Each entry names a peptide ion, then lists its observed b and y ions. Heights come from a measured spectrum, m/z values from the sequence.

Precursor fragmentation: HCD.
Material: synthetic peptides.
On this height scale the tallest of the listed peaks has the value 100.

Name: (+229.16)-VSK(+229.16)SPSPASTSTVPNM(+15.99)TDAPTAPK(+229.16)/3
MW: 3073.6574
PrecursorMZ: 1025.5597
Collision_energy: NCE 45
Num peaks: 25
237.168 1 y2++
329.239 12 b1
376.276 24 y1
387.268 4 b3++
416.271 7 b2
430.784 8 b4++
473.328 100 y2
522.826 20 b6++
544.366 18 y3
571.353 2 b7++
606.871 14 b8++
645.413 6 y4
650.387 10 b9++
700.911 4 b10++
742.466 23 y5
744.427 3 b11++
773.529 12 b3
813.503 8 y6
860.561 12 b4
928.530 3 y7
1029.578 2 y8
1044.645 7 b6
1212.735 2 b8
1299.767 1 b9
1487.847 1 b11

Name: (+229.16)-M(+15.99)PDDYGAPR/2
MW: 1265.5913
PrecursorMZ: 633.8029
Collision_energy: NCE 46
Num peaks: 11
175.119 21 y1
272.172 22 y2
343.209 6 y3
377.206 6 b1
400.230 9 y4
563.294 100 y5
589.285 1 b3
678.321 32 y6
704.312 5 b4
793.348 4 y7
890.400 20 y8

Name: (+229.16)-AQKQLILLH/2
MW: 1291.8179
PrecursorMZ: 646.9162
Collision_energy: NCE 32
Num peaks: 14
156.077 100 y1
269.161 23 y2
343.213 2 b4++
382.245 4 y3
399.755 4 b5++
456.297 23 b6++
495.329 2 y4
512.839 47 b7++
569.381 23 b8++
685.419 6 b4
798.503 7 b5
911.588 26 b6
1024.672 51 b7
1137.756 53 b8